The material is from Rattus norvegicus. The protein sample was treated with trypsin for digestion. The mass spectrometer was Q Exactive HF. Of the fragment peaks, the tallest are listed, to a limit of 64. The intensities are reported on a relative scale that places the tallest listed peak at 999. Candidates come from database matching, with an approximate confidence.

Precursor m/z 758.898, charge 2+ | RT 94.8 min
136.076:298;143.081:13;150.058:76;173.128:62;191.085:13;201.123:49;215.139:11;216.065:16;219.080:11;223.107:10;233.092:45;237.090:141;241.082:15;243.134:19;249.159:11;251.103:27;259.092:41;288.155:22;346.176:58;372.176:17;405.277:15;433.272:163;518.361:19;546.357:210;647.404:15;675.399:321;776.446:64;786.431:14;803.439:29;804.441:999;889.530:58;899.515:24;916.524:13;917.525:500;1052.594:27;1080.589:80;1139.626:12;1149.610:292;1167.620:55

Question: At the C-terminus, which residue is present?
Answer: Methionine [M].

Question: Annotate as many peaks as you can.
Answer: 136.076 = immonium Y | 150.058 = y1 | 173.128 = int(SI-CO) | 201.123 = int(SI) | 215.139 = int(IE-CO) | 219.080 = y2-H2O | 223.107 = int(YS-CO) | 233.092 = int(YS-H2O) | 237.090 = y2 | 241.082 = int(EE-H2O) | 243.134 = int(IE) | 251.103 = int(YS) | 259.092 = int(EE) | 288.155 = int(SIS) | 372.176 = int(IEE) | 405.277 = a1 | 433.272 = b1 | 518.361 = a2 | 546.357 = b2 | 647.404 = a3 | 675.399 = b3 | 776.446 = a4 | 786.431 = b4-H2O | 804.441 = b4 | 889.530 = a5 | 899.515 = b5-H2O | 917.525 = b5 | 1052.594 = a6 | 1080.589 = b6 | 1139.626 = a7 | 1149.610 = b7-H2O | 1167.620 = b7

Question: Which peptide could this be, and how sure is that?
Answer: [TMTpro]-QIEELYSISM
Certainty: secure